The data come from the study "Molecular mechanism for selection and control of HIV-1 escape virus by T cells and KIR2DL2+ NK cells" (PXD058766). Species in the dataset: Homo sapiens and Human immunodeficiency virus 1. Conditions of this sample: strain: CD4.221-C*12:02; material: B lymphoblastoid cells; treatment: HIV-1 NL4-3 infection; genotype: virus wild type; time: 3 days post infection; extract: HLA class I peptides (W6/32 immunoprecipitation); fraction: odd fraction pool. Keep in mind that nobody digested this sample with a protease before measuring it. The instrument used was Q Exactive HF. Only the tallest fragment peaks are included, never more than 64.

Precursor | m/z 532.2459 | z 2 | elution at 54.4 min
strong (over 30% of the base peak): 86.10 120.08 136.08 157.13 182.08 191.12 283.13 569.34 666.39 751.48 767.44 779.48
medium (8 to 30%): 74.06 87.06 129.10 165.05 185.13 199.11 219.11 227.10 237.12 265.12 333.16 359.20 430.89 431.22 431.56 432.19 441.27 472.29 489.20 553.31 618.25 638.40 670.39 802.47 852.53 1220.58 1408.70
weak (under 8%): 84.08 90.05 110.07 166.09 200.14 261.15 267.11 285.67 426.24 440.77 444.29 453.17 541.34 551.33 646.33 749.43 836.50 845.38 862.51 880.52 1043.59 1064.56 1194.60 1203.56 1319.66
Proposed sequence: FANLGEHEF
Est. probability: 98%
Elemental formula: C49H66N12O15; Theoretical neutral mass: 1062.4771 Da; Error: +0.2 ppm; Cleavages seen: 5 of 8; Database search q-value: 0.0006; Protein match: SUMO-activating enzyme subunit 1 (SAE1, Q9UBE0); Position in protein: 166-174; Residues the ladder does not order: F1-A2, G5-E6, H7-E8
Assignments: 120.08 -> F immonium | 86.10 -> L/I immonium | 191.12 -> a2+ | 219.11 -> b2+ | 333.16 -> b3+ | 618.25 -> y5+ | 87.06 -> N immonium | 432.19 -> y3+ | 845.38 -> y7+ | 166.09 -> y1+ | 453.17 -> GEHE internal | 110.07 -> H immonium
Another precursor seems to contribute: TTRLPPITY (2+, m/z 531.30): 182.08 -> y1+ | 283.13 -> y2+ | 359.20 -> b3+ | 472.29 -> b4+ | 569.34 -> b5+ | 666.39 -> b6+ | 779.48 -> b7+ | 880.52 -> b8+